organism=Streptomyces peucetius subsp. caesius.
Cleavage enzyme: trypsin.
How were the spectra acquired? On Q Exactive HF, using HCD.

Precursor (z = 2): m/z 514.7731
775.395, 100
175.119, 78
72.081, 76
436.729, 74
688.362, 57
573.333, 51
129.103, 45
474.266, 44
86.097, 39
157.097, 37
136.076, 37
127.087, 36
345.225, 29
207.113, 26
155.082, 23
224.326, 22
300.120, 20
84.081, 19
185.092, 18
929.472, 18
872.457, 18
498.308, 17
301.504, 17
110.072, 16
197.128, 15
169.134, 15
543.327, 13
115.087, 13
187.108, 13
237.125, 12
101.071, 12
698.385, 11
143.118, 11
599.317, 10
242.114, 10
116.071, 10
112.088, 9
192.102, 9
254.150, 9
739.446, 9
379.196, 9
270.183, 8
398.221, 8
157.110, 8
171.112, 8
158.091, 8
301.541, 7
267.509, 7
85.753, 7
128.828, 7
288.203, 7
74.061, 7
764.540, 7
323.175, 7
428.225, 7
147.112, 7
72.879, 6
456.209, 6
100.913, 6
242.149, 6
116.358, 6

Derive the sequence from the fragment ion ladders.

The precursor ion at m/z 514.7731 carries charge 2+, so its neutral mass is 1027.532 Da.

y series, C-terminal residue first, counted from water plus a proton (19.018):
y1 175.119: +156.101 = R
y3 345.225: +170.106 = a gap that may be A + V, or G + L/I (this step gives no order)
y4 474.266: +129.041 = E
y5 573.333: +99.067 = V
y6 688.362: +115.029 = D
y7 775.395: +87.033 = S
y8 872.457: +97.062 = P
y9 929.472: +57.015 = G
Whole peptide (MH+) minus the last y ion: 99.07 = V

Stepping through the b ions from the N-terminus, beginning from a proton (1.007):
b? 157.097: +156.090 = a gap that may be R, or G + V (this step gives no order)
b? 254.150: +97.053 = P
b? 456.209: +202.059 = a gap that may be A + M, or D + S (this step gives no order)

These steps get as far as VGPSDVE<gap 170.106>R, leaving the gaps open.

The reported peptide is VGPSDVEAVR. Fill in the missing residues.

AV weighs 170.106, for the gap of 170.106.
Peptide mass: 1027.530 Da (calculated).

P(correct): 0.99
Assigned peaks:
72.081: V immonium
112.088: R-NH3 immonium
127.087: internal-GP-CO
129.103: a2
143.118: internal-AV-CO
155.082: internal-GP
157.097: b2
157.110: y1-H2O
158.091: y1-NH3
171.112: internal-AV
175.119: y1
185.092: internal-PS
242.114: internal-GPS
254.150: b3
300.120: internal-PSD
323.175: b4-H2O
345.225: y3
379.196: y7-H2O++
436.729: y8++
456.209: b5
474.266: y4
573.333: y5
688.362: y6
775.395: y7
872.457: y8
929.472: y9